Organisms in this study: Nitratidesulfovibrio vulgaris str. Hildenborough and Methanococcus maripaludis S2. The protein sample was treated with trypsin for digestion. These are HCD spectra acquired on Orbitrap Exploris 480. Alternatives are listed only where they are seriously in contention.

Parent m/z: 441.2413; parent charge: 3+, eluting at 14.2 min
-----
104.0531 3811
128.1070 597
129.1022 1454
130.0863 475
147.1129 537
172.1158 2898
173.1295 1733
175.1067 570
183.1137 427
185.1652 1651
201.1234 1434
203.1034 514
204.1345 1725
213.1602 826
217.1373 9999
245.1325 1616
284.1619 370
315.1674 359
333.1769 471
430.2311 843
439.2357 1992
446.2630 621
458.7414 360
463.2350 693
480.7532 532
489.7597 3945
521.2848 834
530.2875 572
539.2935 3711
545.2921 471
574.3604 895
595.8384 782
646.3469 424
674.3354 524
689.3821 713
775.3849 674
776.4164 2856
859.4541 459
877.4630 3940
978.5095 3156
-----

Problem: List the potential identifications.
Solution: MIVTTSDKIEGK
Probability: 99%

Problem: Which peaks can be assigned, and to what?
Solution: a2+ 217.1373 | y9++ 489.7597 | y8+ 877.4630 | immonium M 104.0531 | y10++ 539.2935 | y9+ 978.5095 | y7+ 776.4164 | y8++ 439.2357 | internal VT-CO 173.1295 | y2+ 204.1345 | internal IV-CO 185.1652 | b2+ 245.1325 | y1-H2O+ 129.1022 | internal VT 201.1234 | y5+ 574.3604 | y8-H2O++ 430.2311 | internal IV 213.1602 | y11++ 595.8384 | y6+ 689.3821 | y4+ 446.2630 | y10-H2O++ 530.2875 | internal TT-CO 175.1067 | y1+ 147.1129 | y9-H2O++ 480.7532 | internal TT 203.1034 | y1-NH3+ 130.0863 | y3+ 333.1769 | y8-H2O+ 859.4541 | internal VT-H2O 183.1137 | y3-H2O+ 315.1674

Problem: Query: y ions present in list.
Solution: y1, y2, y3, y4, y5, y6, y7, y8, y9, y10 and y11.